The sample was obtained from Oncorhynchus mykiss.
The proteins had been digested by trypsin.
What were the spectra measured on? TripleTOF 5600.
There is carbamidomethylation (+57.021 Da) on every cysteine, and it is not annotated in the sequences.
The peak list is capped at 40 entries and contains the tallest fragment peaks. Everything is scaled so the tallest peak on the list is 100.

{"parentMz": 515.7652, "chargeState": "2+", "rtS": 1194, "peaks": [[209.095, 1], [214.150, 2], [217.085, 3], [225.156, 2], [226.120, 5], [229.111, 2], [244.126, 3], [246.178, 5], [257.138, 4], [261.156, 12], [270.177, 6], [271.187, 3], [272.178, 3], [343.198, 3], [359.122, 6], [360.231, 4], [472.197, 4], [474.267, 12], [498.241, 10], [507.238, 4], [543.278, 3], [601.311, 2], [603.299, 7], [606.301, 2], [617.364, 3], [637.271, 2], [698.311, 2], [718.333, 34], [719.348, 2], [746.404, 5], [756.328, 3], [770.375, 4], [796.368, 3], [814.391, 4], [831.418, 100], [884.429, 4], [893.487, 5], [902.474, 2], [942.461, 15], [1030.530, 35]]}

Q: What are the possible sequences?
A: AQLDENVNK
Chance of being right: 0.99

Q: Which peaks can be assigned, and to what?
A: 244.126 y2-NH3; 261.156 y2; 343.198 y3-NH3; 359.122 DEN internal; 474.267 y4; 603.299 y5; 718.333 y6; 770.375 b7; 814.391 y7-NH3; 831.418 y7; 942.461 y8-NH3

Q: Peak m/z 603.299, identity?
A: mz=603.299; ion=y5; description=the last 5 residues (ENVNK), charge 1+

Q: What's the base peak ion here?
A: The peak at m/z 831.418 is the ion y7, which here means the last 7 residues (LDENVNK), charge 1+.